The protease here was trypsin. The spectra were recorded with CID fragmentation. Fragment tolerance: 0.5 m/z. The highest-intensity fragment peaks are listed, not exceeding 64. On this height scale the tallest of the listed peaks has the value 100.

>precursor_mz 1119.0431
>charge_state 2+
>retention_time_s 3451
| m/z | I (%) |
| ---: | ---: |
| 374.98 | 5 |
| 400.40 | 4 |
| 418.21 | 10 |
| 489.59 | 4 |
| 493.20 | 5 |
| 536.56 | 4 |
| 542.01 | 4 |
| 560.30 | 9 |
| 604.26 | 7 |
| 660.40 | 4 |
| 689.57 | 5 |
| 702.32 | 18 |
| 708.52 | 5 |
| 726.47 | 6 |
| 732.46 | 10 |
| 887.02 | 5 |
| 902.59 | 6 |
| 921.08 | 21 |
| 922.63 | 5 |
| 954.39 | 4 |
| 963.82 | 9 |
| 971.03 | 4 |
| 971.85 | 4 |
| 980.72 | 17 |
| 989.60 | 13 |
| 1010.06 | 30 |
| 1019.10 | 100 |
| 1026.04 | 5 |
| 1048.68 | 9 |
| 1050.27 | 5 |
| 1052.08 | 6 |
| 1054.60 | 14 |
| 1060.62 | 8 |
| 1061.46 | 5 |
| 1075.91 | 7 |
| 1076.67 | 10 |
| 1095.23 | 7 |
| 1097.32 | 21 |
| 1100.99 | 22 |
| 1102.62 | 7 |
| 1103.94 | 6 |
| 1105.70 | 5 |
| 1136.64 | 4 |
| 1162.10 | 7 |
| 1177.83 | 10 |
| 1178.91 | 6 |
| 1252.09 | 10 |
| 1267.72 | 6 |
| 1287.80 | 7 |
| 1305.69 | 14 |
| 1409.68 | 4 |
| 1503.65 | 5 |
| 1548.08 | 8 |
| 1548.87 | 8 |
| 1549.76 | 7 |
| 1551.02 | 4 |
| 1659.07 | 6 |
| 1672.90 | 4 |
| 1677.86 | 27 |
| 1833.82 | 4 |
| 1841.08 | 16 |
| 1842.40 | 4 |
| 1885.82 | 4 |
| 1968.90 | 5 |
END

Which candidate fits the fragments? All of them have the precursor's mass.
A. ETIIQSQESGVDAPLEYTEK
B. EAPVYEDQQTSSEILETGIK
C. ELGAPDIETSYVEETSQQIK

Answer: B (EAPVYEDQQTSSEILETGIK). The b and y ions that match come to 2 for A, 16 for B and 2 for C.

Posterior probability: 0.99
What each peak is:
- 400.40: y4-H2O+
- 418.21: y4+
- 560.30: b5+
- 660.40: y6+
- 708.52: y13-H2O++
- 902.59: y8+
- 921.08: y16++
- 989.60: y9+
- 1010.06: y18-H2O++
- 1019.10: y18++
- 1054.60: y19++
- 1060.62: b9+
- 1061.46: b9+ iso1
- 1076.67: y10+
- 1177.83: y11+
- 1178.91: y11+ iso1
- 1287.80: y12-H2O+
- 1305.69: y12+
- 1672.90: b15-H2O+
- 1677.86: y15+
- 1841.08: y16+